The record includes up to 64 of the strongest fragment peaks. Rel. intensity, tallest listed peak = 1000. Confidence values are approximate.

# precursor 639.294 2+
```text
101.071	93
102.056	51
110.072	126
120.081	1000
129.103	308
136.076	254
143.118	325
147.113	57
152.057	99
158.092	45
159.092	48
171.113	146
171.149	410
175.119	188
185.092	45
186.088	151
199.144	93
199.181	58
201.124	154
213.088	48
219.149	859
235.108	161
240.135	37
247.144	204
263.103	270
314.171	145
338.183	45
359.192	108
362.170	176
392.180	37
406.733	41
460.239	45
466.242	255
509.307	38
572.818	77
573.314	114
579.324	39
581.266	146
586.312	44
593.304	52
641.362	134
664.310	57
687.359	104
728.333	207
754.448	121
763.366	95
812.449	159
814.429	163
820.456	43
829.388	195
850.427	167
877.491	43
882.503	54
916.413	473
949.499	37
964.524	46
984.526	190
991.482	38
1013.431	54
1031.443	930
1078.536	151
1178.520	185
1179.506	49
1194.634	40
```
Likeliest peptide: VFDSTFDQYR
Assignment confidence: 99%
Chemical formula: C58H80N14O19 | Calculated monoisotopic mass: 1276.5724 Da | Explained intensity: 56% | Bonds covered: 9 of 9 | Taxon: Homo sapiens | Order not fixed by the main ion series: none
Marked peaks:
imm(Q): 101.071
imm(F): 120.081
imm(Y): 136.076
y1-NH3: 158.092
y1: 175.119
a2: 219.149
internal FD-CO: 235.108
b2: 247.144
internal FD: 263.103
y2: 338.183
b3: 362.170
y3: 466.242
y4: 581.266
y5: 728.333
y6: 829.388
y7: 916.413
y8-H2O: 1013.431
y8: 1031.443
y9: 1178.520

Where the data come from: This sample is of Homo sapiens origin. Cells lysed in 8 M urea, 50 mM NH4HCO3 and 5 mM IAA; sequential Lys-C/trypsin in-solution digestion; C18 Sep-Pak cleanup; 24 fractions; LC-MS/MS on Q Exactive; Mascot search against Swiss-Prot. Experimental condition: run type: fraction series; strain: Hep3B; material: cells; health: hepatocellular carcinoma; method: Q Exactive, data-dependent LC-MS/MS; fraction: fraction 6. Frag. method: HCD.